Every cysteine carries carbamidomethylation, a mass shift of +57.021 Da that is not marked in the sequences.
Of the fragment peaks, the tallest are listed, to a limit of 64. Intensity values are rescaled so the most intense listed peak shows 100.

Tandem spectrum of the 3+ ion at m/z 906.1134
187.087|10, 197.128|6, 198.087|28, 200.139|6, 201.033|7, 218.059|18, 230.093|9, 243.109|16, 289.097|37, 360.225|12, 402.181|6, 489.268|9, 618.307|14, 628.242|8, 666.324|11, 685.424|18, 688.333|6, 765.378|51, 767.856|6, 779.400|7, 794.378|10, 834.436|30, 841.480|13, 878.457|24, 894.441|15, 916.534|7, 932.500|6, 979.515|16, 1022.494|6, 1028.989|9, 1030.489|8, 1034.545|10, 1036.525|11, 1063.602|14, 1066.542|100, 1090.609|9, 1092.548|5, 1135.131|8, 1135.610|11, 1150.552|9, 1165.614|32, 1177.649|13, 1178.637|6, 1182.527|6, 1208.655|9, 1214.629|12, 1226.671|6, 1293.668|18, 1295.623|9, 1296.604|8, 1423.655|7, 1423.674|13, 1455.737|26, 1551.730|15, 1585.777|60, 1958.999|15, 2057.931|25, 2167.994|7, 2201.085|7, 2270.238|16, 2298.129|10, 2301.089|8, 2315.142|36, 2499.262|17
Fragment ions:
360.225 y(3) +NVK
489.268 y(4) +E
618.307 y(5) +E
765.378 y(6) +F
878.457 y(7) +L
979.515 y(8) +T
1066.542 y(9) +S
1165.614 y(10) +V
1293.668 y(11) +Q
1958.999 y(17)
1036.525 y(18)++ +L
2201.085 y(19) +E
2315.142 y(20) +N
1214.629 y(21)++ +L
2499.262 y(22) +A
218.059 b(2) +GC
289.097 b(3) +A
402.181 b(4) +L
1182.527 b(11)
1295.623 b(12) +L
1423.655 b(13) +Q
1551.730 b(14) +Q
1092.548 y(19)-NH3++
2298.129 y(20)-NH3
628.242 b(6)-NH3
767.856 b(14)-NH3++
Possible identities:
#1 GCALNELTAHDLQQVSTLFEENVK | near certain, 99%
Modifications: only the fixed ones; Chemical formula: C116H186N32O41S; Monoisotopic mass: 2715.3174 Da; Precursor mass error: +0.4 ppm; Bond coverage: 17 of 23; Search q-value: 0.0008; Protein match: Argininosuccinate lyase (NEMVEDRAFT_v1g172052, A7SM51); Position in protein: 385-408; Taxon: Nematostella vectensis; Stretches of unproven order: G1-C2, T8-D11, N22-K24

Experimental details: The material is from Nematostella vectensis. Digestion of the proteins employed trypsin. The experiment used Q Exactive as its mass spectrometer. Peaks come from MaxQuant's processed lists, in which most multiply charged fragments are given as 1+.